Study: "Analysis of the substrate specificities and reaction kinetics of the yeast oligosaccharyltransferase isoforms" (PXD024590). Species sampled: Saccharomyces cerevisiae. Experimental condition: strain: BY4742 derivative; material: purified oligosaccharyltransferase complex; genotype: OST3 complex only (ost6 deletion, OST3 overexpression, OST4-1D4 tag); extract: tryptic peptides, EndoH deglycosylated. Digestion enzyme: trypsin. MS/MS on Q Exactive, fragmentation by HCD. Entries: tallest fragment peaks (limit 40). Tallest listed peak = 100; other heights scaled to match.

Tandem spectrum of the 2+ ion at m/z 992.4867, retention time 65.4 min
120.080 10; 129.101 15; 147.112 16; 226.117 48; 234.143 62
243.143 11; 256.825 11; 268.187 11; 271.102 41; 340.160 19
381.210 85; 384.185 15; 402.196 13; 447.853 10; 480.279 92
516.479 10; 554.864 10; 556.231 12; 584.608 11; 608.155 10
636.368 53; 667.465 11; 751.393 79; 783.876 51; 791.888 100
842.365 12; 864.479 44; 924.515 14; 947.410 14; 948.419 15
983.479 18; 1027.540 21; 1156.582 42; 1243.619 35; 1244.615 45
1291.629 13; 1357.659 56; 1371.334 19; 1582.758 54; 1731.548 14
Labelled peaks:
mz,ion
147.112,y1 +K
234.143,y2 +S
381.210,y3 +F
480.279,y4 +V
636.368,y6 +GV
751.393,y7 +D
864.479,y8 +I
1027.540,y9 +Y
1156.582,y10 +E
1243.619,y11 +S
1357.659,y12 +N
1582.758,y14 +PQ
791.888,y14 2+
402.196,b5
129.101,y1-H2O
384.185,b5-H2O
983.479,precursor-H2O 2+
226.117,int(PQ)
340.160,int(PQN)
556.231,int(PQNSE)
120.080,F immonium
1244.615,y11 isotope
Candidates:
1. ISGGSPQNSEYIDGVVFSK (confidence 0.99)
Modified residues: none
Chemical formula: C87H134N22O31
Error: +0.2 ppm
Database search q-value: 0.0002
Source protein: 1-phosphatidylinositol 3-phosphate 5-kinase FAB1 (FAB1, P34756)
Taxon: Saccharomyces cerevisiae